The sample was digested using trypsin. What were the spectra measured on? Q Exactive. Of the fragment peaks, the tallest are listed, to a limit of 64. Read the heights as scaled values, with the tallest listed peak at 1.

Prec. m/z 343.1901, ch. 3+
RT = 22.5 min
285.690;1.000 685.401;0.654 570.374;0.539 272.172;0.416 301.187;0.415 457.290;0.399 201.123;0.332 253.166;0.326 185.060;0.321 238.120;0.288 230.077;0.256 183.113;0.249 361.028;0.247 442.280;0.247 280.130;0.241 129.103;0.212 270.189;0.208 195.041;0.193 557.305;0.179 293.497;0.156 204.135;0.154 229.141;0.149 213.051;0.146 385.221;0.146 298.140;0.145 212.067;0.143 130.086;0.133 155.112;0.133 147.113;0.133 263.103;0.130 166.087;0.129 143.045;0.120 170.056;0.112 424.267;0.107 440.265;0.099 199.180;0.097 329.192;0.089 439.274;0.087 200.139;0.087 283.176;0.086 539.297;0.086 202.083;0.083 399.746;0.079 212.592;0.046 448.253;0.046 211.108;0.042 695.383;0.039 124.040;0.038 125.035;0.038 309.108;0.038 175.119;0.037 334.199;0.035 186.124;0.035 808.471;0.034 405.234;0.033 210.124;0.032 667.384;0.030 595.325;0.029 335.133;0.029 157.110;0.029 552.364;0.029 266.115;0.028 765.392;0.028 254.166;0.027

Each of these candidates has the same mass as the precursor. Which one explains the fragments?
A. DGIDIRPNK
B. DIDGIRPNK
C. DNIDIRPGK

C, namely DNIDIRPGK. Count the b and y ions that match: 1 for A, 1 for B and 9 for C.

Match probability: 99%
Fragment ions: y(1)+ +K = 147.11, y(2)+ +G = 204.14, y(3)+ +P = 301.19, y(4)+ +R = 457.29, y(5)+ +I = 570.37, y(5)++ = 285.69, y(6)+ +D = 685.40, y(7)++ +I = 399.75, b(2)+ +DN = 230.08, y(1)-H2O+ = 129.10, y(1)-NH3+ = 130.09, y(2)-H2O+ = 186.12, y(3)-H2O+ = 283.18, y(4)-NH3+ = 440.27, y(6)-H2O+ = 667.38, y(6)-H2O++ = 334.20, y(8)-NH3++ = 448.25, b(2)-H2O+ = 212.07, b(2)-NH3+ = 213.05, a(2)+ = 202.08, internal-DIR = 385.22, internal-IRPG = 424.27